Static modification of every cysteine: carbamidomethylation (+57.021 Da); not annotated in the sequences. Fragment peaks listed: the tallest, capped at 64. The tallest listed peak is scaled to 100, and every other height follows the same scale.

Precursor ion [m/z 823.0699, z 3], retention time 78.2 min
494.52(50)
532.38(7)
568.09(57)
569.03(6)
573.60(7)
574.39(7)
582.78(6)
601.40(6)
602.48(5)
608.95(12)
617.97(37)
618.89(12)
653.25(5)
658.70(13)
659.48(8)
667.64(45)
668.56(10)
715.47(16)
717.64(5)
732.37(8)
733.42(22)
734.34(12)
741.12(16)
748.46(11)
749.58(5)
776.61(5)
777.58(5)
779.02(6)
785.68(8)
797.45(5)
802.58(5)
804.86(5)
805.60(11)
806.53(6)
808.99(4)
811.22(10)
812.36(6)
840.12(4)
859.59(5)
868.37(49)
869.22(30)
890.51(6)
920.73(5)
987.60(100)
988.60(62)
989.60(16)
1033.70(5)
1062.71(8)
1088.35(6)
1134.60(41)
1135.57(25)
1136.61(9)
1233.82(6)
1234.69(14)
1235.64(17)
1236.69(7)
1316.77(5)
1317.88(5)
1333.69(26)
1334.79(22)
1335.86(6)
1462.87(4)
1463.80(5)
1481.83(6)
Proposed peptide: GVGMGMTVPVSFAVFPNEDGSLQK [high]
Modified residues: none
Theoretical neutral mass: 2466.1923 Da
Matched intensity: 67%
Bond coverage: 7 of 23
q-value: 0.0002
Protein's organism: Mus musculus
Observed mass: 2466.188 Da
Peaks accounted for: {"987.60": "y9", "988.60": "y9+i", "568.09": "y10(2+)", "494.52": "y9(2+)", "868.37": "y16(2+)", "667.64": "b14(2+)", "1134.60": "y10", "617.97": "b13(2+)", "1333.69": "b14", "1135.57": "y10+i", "733.42": "b8", "1334.79": "b14+i", "741.12": "b15(2+)", "715.47": "b8-H2O", "1234.69": "b13", "658.70": "b14-H2O(2+)", "734.34": "b8+i", "608.95": "b13-H2O(2+)", "532.38": "y5", "1233.82": "y11", "890.51": "y8", "1033.70": "y19(2+)", "1462.87": "b15-H2O"}

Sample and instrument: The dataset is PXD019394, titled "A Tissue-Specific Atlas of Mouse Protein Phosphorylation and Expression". The origin of the sample is Mus musculus. The sample: run type: fraction series; material: brain; extract: whole proteome, in-gel tryptic digest; fraction: 11. The protease here was trypsin. The peptide ions were fragmented by CID; the mass spectrometer was LTQ Orbitrap. Fragment masses are of low resolution, good to about 0.5 m/z.